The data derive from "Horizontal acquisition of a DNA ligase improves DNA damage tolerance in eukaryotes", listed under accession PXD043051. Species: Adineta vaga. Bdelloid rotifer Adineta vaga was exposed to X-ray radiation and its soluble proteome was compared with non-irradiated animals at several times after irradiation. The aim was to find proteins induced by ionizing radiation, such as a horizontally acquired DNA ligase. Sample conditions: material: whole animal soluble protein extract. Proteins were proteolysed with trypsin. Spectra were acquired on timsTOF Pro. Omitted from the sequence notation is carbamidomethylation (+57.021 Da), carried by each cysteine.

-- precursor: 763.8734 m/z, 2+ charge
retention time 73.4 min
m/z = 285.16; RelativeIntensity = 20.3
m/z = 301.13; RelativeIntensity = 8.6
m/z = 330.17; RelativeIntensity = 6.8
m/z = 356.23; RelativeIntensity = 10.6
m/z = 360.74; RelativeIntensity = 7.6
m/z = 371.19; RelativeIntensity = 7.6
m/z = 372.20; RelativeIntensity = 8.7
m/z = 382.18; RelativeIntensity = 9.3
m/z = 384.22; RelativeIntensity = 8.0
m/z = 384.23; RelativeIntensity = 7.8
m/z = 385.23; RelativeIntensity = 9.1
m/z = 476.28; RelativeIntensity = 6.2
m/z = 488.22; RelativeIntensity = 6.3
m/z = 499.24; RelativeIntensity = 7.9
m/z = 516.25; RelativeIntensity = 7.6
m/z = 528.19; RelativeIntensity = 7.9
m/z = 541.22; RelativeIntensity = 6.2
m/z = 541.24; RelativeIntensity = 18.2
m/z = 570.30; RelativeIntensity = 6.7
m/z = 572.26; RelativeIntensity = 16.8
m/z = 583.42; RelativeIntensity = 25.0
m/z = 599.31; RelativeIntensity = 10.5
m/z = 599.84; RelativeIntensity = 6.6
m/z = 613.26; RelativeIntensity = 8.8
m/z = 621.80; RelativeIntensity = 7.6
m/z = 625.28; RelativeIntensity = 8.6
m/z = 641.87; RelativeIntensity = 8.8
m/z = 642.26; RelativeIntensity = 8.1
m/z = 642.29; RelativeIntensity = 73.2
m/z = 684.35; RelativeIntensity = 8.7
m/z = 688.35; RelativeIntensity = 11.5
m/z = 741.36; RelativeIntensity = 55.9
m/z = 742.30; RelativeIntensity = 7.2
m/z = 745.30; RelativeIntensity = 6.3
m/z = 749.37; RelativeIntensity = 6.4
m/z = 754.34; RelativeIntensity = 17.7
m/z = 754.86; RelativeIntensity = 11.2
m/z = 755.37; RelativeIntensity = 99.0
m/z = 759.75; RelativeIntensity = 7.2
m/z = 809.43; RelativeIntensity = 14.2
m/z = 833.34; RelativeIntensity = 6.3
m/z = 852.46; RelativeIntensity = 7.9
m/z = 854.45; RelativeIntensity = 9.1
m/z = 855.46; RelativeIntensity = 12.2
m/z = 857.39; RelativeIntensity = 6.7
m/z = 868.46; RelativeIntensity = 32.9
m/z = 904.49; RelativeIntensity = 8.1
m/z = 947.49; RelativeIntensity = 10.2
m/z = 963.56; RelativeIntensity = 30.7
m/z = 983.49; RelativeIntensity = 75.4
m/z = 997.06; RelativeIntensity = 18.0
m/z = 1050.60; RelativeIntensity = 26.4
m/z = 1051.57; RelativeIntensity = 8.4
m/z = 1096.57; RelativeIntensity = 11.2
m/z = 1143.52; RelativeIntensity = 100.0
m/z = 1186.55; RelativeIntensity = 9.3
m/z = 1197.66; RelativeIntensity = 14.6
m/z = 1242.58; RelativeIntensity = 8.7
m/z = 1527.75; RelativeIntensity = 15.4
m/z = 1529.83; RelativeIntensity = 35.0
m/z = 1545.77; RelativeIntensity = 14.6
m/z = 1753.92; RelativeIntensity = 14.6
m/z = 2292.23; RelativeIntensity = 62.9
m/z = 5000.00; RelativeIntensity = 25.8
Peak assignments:
| m/z | ion |
|---|---|
| 541.24 | y4 |
| 642.29 | y5 |
| 755.37 | y6 |
| 868.46 | y7 |
| 983.49 | y8 |
| 1143.52 | y9 |
| 572.26 | y9 2+ |
| 1242.58 | y10 |
| 621.80 | y10 2+ |
| 285.16 | b3 |
| 384.22 | b4 |
| 642.26 | b6-NH3 |
| 356.23 | a4 |
| 754.86 | p-H2O 2+ |
| 488.22 | internal VCDI |
Best candidate: GLNVCDIITCYAK
Reliability: 0.99
Next best: nothing close
PTMs: only the fixed ones | Chemical formula: C65H107N17O21S2 | Precursor mass error: +3.5 ppm | Backbone bonds with an ion: 7 of 12 | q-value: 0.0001 | Precursor neutral mass: 1525.732 Da | Stretches of unproven order: G1-N3, C10-K13